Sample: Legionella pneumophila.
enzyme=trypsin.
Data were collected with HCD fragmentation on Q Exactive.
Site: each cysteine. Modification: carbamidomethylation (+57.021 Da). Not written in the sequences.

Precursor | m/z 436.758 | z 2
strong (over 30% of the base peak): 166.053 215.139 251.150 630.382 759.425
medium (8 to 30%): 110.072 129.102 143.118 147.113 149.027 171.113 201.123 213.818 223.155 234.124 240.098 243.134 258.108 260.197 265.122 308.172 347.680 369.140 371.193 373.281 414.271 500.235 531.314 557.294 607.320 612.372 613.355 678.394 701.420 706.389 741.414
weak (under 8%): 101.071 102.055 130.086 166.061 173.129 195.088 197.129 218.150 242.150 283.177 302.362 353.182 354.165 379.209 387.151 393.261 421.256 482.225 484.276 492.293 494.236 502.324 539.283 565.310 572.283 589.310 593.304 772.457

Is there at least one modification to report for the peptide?
None.

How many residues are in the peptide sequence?
7 residues in total.

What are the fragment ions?
147.113 y_1 +K | 260.197 y_2 +L | 373.281 y_3 +L | 502.324 y_4 +E | 630.382 y_5 +Q | 759.425 y_6 +E | 243.134 b_2 +IE | 371.193 b_3 +Q | 500.235 b_4 +E | 129.102 y_1-H2O | 130.086 y_1-NH3 | 612.372 y_5-H2O | 613.355 y_5-NH3 | 741.414 y_6-H2O | 353.182 b_3-H2O | 354.165 b_3-NH3 | 482.225 b_4-H2O | 215.139 a_2 | 369.140 int. EQE-H2O | 387.151 int. EQE | 484.276 int. QELL | 101.071 imm. Q | 102.055 imm. E

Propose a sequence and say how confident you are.
IEQELLK, probability 99%

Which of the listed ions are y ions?
y1, y2, y3, y4, y5 and y6.

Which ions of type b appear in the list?
b2, b3 and b4.